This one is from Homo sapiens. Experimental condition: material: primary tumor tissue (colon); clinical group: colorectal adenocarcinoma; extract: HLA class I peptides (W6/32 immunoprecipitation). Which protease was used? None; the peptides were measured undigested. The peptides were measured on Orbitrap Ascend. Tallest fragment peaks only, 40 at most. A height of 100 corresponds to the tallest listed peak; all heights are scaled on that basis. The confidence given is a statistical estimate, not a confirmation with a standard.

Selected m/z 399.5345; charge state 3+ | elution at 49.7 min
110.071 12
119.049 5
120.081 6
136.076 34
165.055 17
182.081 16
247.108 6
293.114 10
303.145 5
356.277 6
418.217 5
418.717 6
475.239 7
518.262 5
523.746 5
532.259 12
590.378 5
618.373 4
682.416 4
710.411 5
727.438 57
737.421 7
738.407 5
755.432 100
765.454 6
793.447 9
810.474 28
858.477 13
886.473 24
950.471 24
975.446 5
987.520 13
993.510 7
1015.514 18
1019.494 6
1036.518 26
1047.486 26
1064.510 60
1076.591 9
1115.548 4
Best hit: RKVSFHMEY, 99%
Monoisotopic mass: 1195.5808 Da; Cleavages seen: 4 of 8; Protein's organism: Homo sapiens; Precursor neutral mass: 1195.582 Da
Labelled peaks: 110.071: Imm-H | 120.081: Imm-F | 136.076: Imm-Y | 182.081: y1 | 293.114: y2-H2O | 356.277: a3 | 590.378: a5 | 618.373: b5 | 727.438: a6 | 737.421: b6-H2O | 738.407: b6-NH3 | 755.432: b6 | 858.477: a7 | 886.473: b7 | 987.520: a8 | 1015.514: b8